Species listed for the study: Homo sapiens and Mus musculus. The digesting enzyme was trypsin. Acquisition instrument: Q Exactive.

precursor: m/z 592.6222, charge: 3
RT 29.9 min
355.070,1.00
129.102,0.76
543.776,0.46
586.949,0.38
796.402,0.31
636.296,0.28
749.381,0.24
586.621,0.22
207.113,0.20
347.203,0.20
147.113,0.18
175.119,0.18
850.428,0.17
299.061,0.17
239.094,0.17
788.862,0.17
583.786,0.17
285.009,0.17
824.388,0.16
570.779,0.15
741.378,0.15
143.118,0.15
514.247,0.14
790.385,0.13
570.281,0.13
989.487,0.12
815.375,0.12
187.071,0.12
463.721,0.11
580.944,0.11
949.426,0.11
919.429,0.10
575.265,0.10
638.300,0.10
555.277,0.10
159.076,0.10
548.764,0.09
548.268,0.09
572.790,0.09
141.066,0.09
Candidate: KADSVSSNHTLSSN[Deamidated]ATR
Chance of being right: 95%
Chemical formula: C70H118N24O30
Monoisotopic mass: 1774.8446 Da
Precursor error: +0.1 ppm
Bond coverage: 8 of 16
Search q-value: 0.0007
Protein: Neurotensin receptor type 1 (NTSR1, P30989)
Order taken from the database: D3-V5, S6-H9, S12-N14, A15-T16
Peak assignments: 175.119 -> y1, 347.203 -> y3, 463.721 -> b9^2, 514.247 -> b10^2, 570.281 -> b6-H2O, 570.779 -> b11^2, 586.621 -> precursor-H2O^3, 586.949 -> precursor-NH3^3, 636.296 -> y6, 638.300 -> y12^2, 749.381 -> y7, 788.862 -> y15^2, 815.375 -> y16-H2O^2, 824.388 -> y16^2, 850.428 -> y8